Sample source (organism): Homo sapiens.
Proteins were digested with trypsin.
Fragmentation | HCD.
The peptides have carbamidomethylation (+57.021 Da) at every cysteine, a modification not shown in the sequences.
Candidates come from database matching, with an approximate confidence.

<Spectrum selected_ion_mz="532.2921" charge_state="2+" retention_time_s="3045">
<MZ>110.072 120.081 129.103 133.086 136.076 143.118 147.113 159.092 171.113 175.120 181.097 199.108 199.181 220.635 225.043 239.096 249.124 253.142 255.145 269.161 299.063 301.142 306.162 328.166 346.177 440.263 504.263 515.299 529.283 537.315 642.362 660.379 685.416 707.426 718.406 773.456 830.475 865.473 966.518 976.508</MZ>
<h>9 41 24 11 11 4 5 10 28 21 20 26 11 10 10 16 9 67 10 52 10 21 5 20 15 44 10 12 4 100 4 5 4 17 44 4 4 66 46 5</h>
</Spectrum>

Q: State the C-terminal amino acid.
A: Arginine, i.e. R.

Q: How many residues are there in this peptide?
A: The peptide has 8 residues.

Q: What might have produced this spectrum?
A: PTFWPLFR
Conf.: 98%

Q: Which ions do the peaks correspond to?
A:
120.081,imm. F
159.092,imm. W
171.113,a2
175.120,y1
181.097,b2-H2O
199.108,b2
249.124,int(TF)
328.166,b3-H2O
346.177,b3
515.299,y4-NH3
718.406,y5
865.473,y6
966.518,y7